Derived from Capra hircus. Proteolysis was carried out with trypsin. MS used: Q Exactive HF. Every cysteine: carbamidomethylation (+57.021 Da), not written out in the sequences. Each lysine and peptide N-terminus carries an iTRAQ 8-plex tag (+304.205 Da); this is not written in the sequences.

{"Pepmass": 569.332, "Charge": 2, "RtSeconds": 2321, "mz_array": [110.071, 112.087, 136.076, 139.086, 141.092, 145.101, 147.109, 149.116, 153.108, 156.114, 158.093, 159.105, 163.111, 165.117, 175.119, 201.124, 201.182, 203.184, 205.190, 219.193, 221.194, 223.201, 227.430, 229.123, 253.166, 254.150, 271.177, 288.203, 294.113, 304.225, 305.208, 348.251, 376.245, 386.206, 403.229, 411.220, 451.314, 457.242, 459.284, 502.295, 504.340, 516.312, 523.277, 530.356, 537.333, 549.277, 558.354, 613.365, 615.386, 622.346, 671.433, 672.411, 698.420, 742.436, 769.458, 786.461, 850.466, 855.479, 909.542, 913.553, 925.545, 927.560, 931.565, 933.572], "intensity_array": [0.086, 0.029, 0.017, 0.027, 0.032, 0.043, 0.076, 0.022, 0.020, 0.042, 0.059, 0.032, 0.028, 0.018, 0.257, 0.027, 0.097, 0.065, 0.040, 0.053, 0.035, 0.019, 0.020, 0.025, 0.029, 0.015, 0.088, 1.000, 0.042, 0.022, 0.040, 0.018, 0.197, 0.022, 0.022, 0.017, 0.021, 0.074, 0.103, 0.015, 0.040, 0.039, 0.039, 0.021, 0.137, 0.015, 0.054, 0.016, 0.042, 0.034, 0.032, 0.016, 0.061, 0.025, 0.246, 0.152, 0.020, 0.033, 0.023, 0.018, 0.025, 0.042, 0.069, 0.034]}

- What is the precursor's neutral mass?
  Neutral mass = 2 × (m/z − 1.00728) = 1136.649 Da.

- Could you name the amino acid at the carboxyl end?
  Arginine, written R.

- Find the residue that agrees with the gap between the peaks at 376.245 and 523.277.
  A residue mass of 147.035, that of methionine (M) with oxidation, matches the observed gap of 147.032.

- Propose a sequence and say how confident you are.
  AM[Oxidation]VLDLR [99%]

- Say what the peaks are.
  * 175.119 = y1
* 288.203 = y2
* 403.229 = y3
* 516.312 = y4
* 615.386 = y5
* 376.245 = b1
* 523.277 = b2
* 622.346 = b3
* 850.466 = b5
* 158.093 = y1-NH3
* 271.177 = y2-NH3
* 386.206 = y3-NH3
* 698.420 = y6-CH4SO
* 459.284 = b2-CH4SO
* 558.354 = b3-CH4SO
* 786.461 = b5-CH4SO
* 348.251 = a1
* 537.333 = precursor-CH4SO++
* 112.087 = Imm-R-NH3

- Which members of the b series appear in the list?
  b1, b2, b3 and b5.

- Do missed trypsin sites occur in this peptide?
  No.

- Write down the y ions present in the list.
  y1, y2, y3, y4 and y5.

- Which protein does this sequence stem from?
  Proteasome activator complex subunit 2 (PSME2, A0A8C2QVV6), residues 253 to 259.